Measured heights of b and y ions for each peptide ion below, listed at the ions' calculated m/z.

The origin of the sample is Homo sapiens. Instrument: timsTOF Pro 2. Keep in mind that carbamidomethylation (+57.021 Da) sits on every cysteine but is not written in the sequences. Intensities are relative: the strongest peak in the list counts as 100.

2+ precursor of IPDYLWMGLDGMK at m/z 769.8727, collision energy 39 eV
326.171 = 36 "b_3"
335.175 = 31 "y_3"
450.202 = 100 "y_4"
489.234 = 34 "b_4"
563.286 = 30 "y_5"
602.318 = 14 "b_5"
620.307 = 28 "y_6"
751.348 = 53 "y_7"
788.398 = 28 "b_6"
937.427 = 38 "y_8"
976.460 = 25 "b_8"
1050.511 = 70 "y_9"
1204.571 = 16 "b_10"
1213.574 = 28 "y_10"
1261.592 = 24 "b_11"
1328.601 = 18 "y_11"
1392.633 = 11 "b_12"
1425.654 = 21 "y_12"

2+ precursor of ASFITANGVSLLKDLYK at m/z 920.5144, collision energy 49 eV
306.145 = 75 "b_3"
310.176 = 96 "y_2"
419.229 = 63 "b_4"
423.260 = 78 "y_3"
520.277 = 87 "b_5"
538.287 = 49 "y_4"
591.314 = 100 "b_6"
666.382 = 90 "y_5"
705.357 = 80 "b_7"
762.378 = 45 "b_8"
779.466 = 60 "y_6"
861.446 = 55 "b_9"
892.550 = 13 "y_7"
979.582 = 45 "y_8"
1061.563 = 49 "b_11"
1078.651 = 66 "y_9"
1135.672 = 57 "y_10"
1174.647 = 48 "b_12"
1249.715 = 58 "y_11"
1320.752 = 12 "y_12"
1421.800 = 61 "y_13"

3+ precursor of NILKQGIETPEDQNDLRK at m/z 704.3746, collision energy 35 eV
228.134 = 23 "b_2"
341.218 = 43 "b_3"
387.217 = 56 "y_6^2"
444.730 = 30 "y_7^2"
469.313 = 38 "b_4"
499.287 = 26 "b_9^2"
509.252 = 27 "y_8^2"
531.325 = 43 "y_4"
557.778 = 100 "y_9^2"
597.372 = 23 "b_5"
608.302 = 37 "y_10^2"
645.368 = 23 "y_5"
654.393 = 38 "b_6"
672.823 = 30 "y_11^2"
729.365 = 36 "y_12^2"
757.876 = 31 "y_13^2"
767.477 = 22 "b_7"
773.426 = 22 "y_6"
821.905 = 74 "y_14^2"
885.953 = 29 "y_15^2"
888.453 = 40 "y_7"
896.520 = 41 "b_8"
942.495 = 46 "y_16^2"
983.005 = 26 "b_17^2"
997.568 = 26 "b_9"
1017.496 = 21 "y_8"
1114.549 = 60 "y_9"
1215.596 = 20 "y_10"
1223.663 = 35 "b_11"
1338.690 = 10 "b_12"
1344.639 = 20 "y_11"

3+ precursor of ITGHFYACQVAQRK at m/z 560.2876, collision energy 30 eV
303.214 = 25 "y_2"
431.272 = 20 "y_3"
445.237 = 40 "y_7^2"
475.713 = 53 "b_8^2"
480.756 = 44 "y_8^2"
502.310 = 37 "y_4"
539.742 = 39 "b_9^2"
556.288 = 18 "b_5"
562.287 = 14 "y_9^2"
601.378 = 37 "y_5"
635.822 = 37 "y_10^2"
704.351 = 12 "y_11^2"
719.351 = 29 "b_6"
729.437 = 39 "y_6"
732.862 = 59 "y_12^2"
783.386 = 100 "y_13^2"
790.388 = 35 "b_7"
889.467 = 38 "y_7"
950.419 = 21 "b_8"
960.504 = 17 "y_8"
1078.478 = 28 "b_9"
1123.568 = 18 "y_9"
1270.636 = 20 "y_10"

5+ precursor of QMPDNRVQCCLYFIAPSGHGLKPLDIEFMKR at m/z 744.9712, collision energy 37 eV
260.106 = 44 "b_2"
412.228 = 60 "y_6^2"
434.254 = 48 "y_3"
565.247 = 45 "b_9^2"
574.810 = 98 "y_9^2"
581.323 = 71 "y_4"
645.263 = 45 "b_10^2"
695.400 = 62 "y_11^2"
701.805 = 58 "b_11^2"
710.365 = 36 "y_5"
723.911 = 7 "y_12^2"
742.330 = 93 "b_6"
783.337 = 59 "b_12^2"
792.440 = 100 "y_13^2"
820.951 = 29 "y_14^2"
823.449 = 92 "y_6"
841.398 = 36 "b_7"
864.467 = 52 "y_15^2"
912.993 = 78 "y_16^2"
938.476 = 79 "y_7"
948.512 = 47 "y_17^2"
1005.054 = 66 "y_18^2"
1051.560 = 47 "y_8"
1078.588 = 63 "y_19^2"
1148.613 = 45 "y_9"
1160.120 = 53 "y_20^2"
1276.708 = 46 "y_10"
1376.692 = 70 "y_23^2"
1402.602 = 26 "b_11"
1446.814 = 41 "y_12"
1570.759 = 17 "b_27^2"

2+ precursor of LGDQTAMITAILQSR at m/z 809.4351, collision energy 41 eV
414.198 = 36 "b_4"
503.294 = 95 "y_4"
586.283 = 56 "b_6"
616.378 = 48 "y_5"
687.415 = 20 "y_6"
717.324 = 57 "b_7"
788.462 = 75 "y_7"
830.408 = 100 "b_8"
901.547 = 83 "y_8"
1002.492 = 9 "b_10"
1032.587 = 41 "y_9"
1103.624 = 92 "y_10"
1204.672 = 37 "y_11"
1228.661 = 47 "b_12"
1504.779 = 32 "y_14"

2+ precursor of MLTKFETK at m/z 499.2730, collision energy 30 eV
248.160 = 89 "y_2"
346.180 = 66 "b_3"
377.203 = 44 "y_3"
474.274 = 88 "b_4"
524.271 = 90 "y_4"
621.343 = 100 "b_5"
652.366 = 67 "y_5"
750.385 = 8 "b_6"
753.414 = 78 "y_6"
851.433 = 40 "b_7"
866.498 = 57 "y_7"

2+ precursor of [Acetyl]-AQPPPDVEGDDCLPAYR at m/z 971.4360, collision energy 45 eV
506.272 = 52 "y_4"
894.414 = 69 "y_7"
1009.441 = 100 "y_8"
1066.462 = 27 "y_9"
1195.505 = 49 "y_10"
1294.573 = 27 "y_11"
1409.600 = 34 "y_12"
1506.653 = 93 "y_13"
1603.706 = 42 "y_14"

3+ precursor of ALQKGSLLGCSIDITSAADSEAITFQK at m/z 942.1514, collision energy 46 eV
422.240 = 83 "y_3"
498.303 = 42 "b_5"
523.287 = 77 "y_4"
585.336 = 38 "b_6"
636.372 = 50 "y_5"
672.353 = 59 "b_13^2"
698.420 = 65 "b_7"
707.409 = 72 "y_6"
728.895 = 61 "b_14^2"
779.419 = 66 "b_15^2"
811.504 = 75 "b_8"
858.453 = 78 "b_17^2"
868.525 = 66 "b_9"
923.483 = 20 "y_8"
951.485 = 49 "b_19^2"
1028.556 = 45 "b_10"
1038.510 = 62 "y_9"
1109.547 = 35 "y_10"
1115.588 = 42 "b_11"
1151.583 = 100 "b_23^2"
1180.584 = 49 "y_11"
1228.672 = 40 "b_12"
1267.616 = 9 "y_12"
1343.699 = 11 "b_13"
1368.664 = 11 "y_13"
1456.783 = 46 "b_14"
1481.748 = 22 "y_14"

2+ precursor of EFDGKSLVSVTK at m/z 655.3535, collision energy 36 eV
248.160 = 75 "y_2"
434.261 = 44 "y_4"
533.329 = 48 "y_5"
577.262 = 65 "b_5"
646.413 = 43 "y_6"
664.294 = 42 "b_6"
733.445 = 100 "y_7"
777.378 = 43 "b_7"
861.540 = 66 "y_8"
876.446 = 18 "b_8"
918.562 = 81 "y_9"
963.478 = 39 "b_9"
1033.589 = 43 "y_10"
1062.547 = 33 "b_10"
1163.594 = 29 "b_11"

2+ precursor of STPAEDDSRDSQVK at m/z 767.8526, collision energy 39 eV
461.272 = 65 "y_4"
486.219 = 100 "b_5"
819.432 = 12 "y_7"
934.459 = 50 "y_8"
959.406 = 40 "b_9"
1074.433 = 82 "b_10"
1178.528 = 54 "y_10"
1249.566 = 40 "y_11"
1289.524 = 26 "b_12"
1346.618 = 71 "y_12"

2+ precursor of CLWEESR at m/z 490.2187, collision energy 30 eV
262.151 = 21 "y_2"
274.122 = 19 "b_2"
391.194 = 9 "y_3"
460.201 = 16 "b_3"
520.236 = 38 "y_4"
706.315 = 100 "y_5"
819.400 = 24 "y_6"